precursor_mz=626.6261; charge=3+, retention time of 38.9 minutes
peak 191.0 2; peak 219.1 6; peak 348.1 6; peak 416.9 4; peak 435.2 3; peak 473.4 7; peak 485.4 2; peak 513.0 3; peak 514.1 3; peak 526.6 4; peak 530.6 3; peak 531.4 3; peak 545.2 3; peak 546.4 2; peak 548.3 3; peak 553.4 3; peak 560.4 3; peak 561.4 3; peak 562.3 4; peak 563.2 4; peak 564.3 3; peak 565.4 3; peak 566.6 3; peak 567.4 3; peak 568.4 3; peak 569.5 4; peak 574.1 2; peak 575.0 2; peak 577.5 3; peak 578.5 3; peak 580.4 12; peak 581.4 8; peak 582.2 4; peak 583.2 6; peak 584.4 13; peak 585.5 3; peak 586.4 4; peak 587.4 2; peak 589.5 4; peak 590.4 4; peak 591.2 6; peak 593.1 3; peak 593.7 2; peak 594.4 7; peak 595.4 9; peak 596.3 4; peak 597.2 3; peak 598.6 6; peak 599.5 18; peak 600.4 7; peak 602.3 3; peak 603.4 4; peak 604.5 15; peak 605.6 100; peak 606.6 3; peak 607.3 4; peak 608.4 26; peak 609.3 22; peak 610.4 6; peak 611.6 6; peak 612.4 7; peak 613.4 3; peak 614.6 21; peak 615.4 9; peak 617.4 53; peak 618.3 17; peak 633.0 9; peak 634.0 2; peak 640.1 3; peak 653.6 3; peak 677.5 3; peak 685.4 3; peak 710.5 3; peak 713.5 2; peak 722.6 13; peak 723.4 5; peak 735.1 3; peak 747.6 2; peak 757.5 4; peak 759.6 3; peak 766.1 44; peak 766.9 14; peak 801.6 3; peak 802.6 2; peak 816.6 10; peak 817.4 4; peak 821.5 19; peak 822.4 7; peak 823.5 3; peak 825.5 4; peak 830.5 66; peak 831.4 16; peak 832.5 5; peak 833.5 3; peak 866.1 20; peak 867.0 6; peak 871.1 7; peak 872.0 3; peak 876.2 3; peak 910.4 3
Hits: {"M[Dioxidation]AESYGFDISKPATNSK": "85%"}
Mods: dioxidation on M1
Monoisotopic mass: 1876.8513 Da
Precursor error: +2.8 ppm
Matched intensity: 18%
Bonds covered: 4 of 16
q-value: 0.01
Protein: Formate acetyltransferase (plfB, Q189V5)
Species: Clostridioides difficile
Fragment assignments:
m/z 348.1: y3
m/z 617.4: y6
m/z 604.5: y11^2
m/z 633.0: y12^2
m/z 766.1: b14^2
m/z 595.4: y11-H2O^2
m/z 618.3: y6 13C

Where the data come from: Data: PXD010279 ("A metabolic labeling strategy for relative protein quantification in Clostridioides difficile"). Sample from Clostridioides difficile 630. Sample conditions: strain: 630Δerm; material: cells; extract: cytosolic protein fraction; medium: brain heart infusion (BHI) complex medium; time: early stationary phase; internal standard: 15N-labelled cells grown on 15N-CDCM. The protease used was trypsin. Fragment spectra were generated by CID and measured on LTQ Orbitrap Velos. Fragment tolerance: 0.5 m/z.